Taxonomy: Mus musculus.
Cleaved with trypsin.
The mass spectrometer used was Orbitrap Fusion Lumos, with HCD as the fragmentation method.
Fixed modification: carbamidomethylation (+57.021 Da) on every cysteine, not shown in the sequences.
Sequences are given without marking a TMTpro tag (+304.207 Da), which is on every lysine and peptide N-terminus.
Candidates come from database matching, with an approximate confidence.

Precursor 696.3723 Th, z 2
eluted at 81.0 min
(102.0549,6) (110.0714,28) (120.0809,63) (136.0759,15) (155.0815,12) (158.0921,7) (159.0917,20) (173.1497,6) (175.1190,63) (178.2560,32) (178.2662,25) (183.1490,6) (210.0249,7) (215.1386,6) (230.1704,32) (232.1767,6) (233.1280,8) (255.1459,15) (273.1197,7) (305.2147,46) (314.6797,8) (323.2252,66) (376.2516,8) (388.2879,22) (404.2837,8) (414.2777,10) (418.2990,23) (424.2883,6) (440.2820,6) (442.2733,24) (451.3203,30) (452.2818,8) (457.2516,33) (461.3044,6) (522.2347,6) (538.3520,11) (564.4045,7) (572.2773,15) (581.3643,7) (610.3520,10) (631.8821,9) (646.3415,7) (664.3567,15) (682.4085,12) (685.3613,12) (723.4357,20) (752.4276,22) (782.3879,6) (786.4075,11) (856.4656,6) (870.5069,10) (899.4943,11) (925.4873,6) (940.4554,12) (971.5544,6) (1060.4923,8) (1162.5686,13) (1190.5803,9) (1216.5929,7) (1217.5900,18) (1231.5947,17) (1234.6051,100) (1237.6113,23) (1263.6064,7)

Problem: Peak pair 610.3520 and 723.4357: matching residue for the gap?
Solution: Gap of 113.0837 observed, consistent with residue mass 113.0841 for leucine or isoleucine (L/I).

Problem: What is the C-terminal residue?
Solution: R (arginine).

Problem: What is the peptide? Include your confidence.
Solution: FGTLFTMDR
How sure: 0.99

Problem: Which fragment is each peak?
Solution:
175.1190 → y1
522.2347 → y4
782.3879 → y6
940.4554 → y8
452.2818 → b1
610.3520 → b3
723.4357 → b4
870.5069 → b5
971.5544 → b6
158.0921 → y1-NH3
273.1197 → y2-NH3
424.2883 → a1
120.0809 → F immonium
305.2147 → whole tag